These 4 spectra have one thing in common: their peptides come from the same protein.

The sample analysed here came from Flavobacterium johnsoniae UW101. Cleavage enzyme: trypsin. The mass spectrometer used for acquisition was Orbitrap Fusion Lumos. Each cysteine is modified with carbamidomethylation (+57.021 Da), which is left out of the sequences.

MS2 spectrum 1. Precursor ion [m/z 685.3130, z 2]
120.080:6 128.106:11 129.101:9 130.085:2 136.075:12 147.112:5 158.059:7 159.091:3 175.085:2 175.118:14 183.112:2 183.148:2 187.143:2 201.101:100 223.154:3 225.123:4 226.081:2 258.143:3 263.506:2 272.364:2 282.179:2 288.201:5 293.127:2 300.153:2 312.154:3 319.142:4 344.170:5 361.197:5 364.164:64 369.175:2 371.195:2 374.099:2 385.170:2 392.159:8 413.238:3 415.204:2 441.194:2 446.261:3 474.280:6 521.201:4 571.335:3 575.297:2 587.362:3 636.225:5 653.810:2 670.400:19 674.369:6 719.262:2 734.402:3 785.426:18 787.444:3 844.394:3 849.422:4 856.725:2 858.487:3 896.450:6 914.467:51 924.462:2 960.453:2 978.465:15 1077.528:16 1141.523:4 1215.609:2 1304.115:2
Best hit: (ac)-WYEDM(ox)LLWR
Probability: 90%
Other candidates: none
Identified fragments: imm. Y = 136.075 | imm. W = 159.091 | y1 = 175.118 | a1 = 201.101 | y2-NH3 = 344.170 | y2 = 361.197 | a2 = 364.164 | b2 = 392.159 | y3 = 474.280 | b3 = 521.201 | y4 = 587.362 | b4 = 636.225 | y5-CH4SO = 670.400 | b5-CH4SO = 719.262 | y5 = 734.402 | y6-CH4SO = 785.426 | y6 = 849.422 | y7-CH4SO = 914.467 | y7-H2O = 960.453 | y7 = 978.465 | y8-CH4SO = 1077.528 | y8 = 1141.523

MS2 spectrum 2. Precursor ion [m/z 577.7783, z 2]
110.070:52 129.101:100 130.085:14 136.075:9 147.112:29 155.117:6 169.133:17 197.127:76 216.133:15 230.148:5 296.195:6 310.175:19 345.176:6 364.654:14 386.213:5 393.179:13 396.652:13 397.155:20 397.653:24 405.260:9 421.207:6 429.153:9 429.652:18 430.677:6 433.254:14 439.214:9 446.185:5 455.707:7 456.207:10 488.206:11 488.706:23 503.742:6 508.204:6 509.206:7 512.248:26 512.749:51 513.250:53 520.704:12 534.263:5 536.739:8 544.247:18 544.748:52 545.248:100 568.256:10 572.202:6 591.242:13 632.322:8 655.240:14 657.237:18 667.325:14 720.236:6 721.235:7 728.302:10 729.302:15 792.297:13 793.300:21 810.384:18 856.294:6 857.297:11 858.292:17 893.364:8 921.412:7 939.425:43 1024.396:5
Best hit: SKEE(me)VEEYK
Probability: 90%
Other candidates: none
Identified fragments: y1-H2O = 129.101 | y1-NH3 = 130.085 | imm. Y = 136.075 | y1 = 147.112 | b2 = 216.133 | y2 = 310.175 | b3 = 345.176 | y3-H2O = 421.207 | y3 = 439.214 | y8^2+ = 534.263 | y4 = 568.256 | y5 = 667.325 | y6 = 810.384 | y7-H2O = 921.412 | y7 = 939.425

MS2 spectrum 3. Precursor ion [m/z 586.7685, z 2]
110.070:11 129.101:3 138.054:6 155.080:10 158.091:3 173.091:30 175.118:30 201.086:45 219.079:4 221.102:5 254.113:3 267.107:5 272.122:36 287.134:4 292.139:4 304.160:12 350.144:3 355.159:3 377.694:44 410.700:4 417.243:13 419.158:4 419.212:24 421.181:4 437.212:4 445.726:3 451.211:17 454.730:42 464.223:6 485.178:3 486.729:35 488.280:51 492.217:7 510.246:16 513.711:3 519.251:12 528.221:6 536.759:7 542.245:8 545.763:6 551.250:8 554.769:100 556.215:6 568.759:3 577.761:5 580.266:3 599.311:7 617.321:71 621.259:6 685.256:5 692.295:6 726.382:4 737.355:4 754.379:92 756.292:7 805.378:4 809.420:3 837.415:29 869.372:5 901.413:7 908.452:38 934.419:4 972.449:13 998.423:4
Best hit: AEAM(ox)HEAIER
Probability: 99%
Other candidates: none
Identified fragments: imm. H = 110.070 | y1-NH3 = 158.091 | a2 = 173.091 | y1 = 175.118 | b2 = 201.086 | internal AM(ox) = 219.079 | b3-H2O = 254.113 | internal HE = 267.107 | b3 = 272.122 | y2-NH3 = 287.134 | y2 = 304.160 | b4-CH4SO = 355.159 | y6^2+ = 377.694 | y3 = 417.243 | b4 = 419.158 | y7-CH4SO^2+ = 419.212 | y7^2+ = 451.211 | y8-CH4SO^2+ = 454.730 | internal EAM(ox)H = 485.178 | y8^2+ = 486.729 | y4 = 488.280 | b5-CH4SO = 492.217 | y9-CH4SO^2+ = 519.251 | a5 = 528.221 | y9-H2O^2+ = 542.245 | y9^2+ = 551.250 | parent-CH4SO^2+ = 554.769 | b5 = 556.215 | parent-H2O^2+ = 577.761 | y5-H2O = 599.311 | y5 = 617.321 | b6-CH4SO = 621.259 | b6 = 685.256 | b7-CH4SO = 692.295 | y6-NH3 = 737.355 | y6 = 754.379 | b7 = 756.292 | b8-CH4SO = 805.378 | y7-CH4SO = 837.415 | b8 = 869.372 | y7 = 901.413 | y8-CH4SO = 908.452 | b9-CH4SO = 934.419 | y8 = 972.449 | b9 = 998.423

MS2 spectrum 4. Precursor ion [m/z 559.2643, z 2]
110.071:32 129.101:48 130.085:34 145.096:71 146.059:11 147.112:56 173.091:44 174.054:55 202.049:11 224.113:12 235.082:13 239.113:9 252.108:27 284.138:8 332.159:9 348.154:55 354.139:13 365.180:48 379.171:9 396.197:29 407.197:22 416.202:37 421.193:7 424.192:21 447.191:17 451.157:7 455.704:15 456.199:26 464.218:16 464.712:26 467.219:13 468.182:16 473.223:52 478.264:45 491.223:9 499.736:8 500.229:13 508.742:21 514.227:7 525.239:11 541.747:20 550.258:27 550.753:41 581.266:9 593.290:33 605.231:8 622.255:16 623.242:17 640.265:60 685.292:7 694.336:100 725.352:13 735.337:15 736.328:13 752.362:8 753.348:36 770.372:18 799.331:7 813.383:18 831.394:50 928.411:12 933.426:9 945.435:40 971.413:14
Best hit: TANHTDIW(diox)K
Probability: 90%
Other candidates: none
Identified fragments: imm. H = 110.071 | y1-H2O = 129.101 | y1-NH3 = 130.085 | a2 = 145.096 | y1 = 147.112 | b2 = 173.091 | internal NH-CO = 224.113 | internal HT = 239.113 | internal NH = 252.108 | internal IW(diox) = 332.159 | y2-NH3 = 348.154 | internal HTD = 354.139 | y2 = 365.180 | a4 = 396.197 | y6-H2O^2+ = 407.197 | y6^2+ = 416.202 | b4 = 424.192 | y7-H2O^2+ = 464.218 | y7-NH3^2+ = 464.712 | internal HTDI = 467.219 | internal NHTD = 468.182 | y7^2+ = 473.223 | y3 = 478.264 | y8-H2O^2+ = 499.736 | y8-NH3^2+ = 500.229 | y8^2+ = 508.742 | b5 = 525.239 | parent-H2O^2+ = 550.258 | parent-NH3^2+ = 550.753 | y4 = 593.290 | b6-H2O = 622.255 | b6-NH3 = 623.242 | b6 = 640.265 | y5 = 694.336 | a7 = 725.352 | b7-H2O = 735.337 | b7-NH3 = 736.328 | b7 = 753.348 | y6-H2O = 813.383 | y6 = 831.394 | y7-NH3 = 928.411 | y7 = 945.435 | b8 = 971.413

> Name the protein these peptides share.
Pyruvate dehydrogenase E1 component subunit alpha (pdhA, A5FJN8).

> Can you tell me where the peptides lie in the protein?
WYEDMLLWR (12-20), TANHTDIWK (187-195), AEAMHEAIER (216-225), SKEEVEEYK (255-263).

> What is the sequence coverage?
The peptides include 37 of the 332 residues of the protein (11%).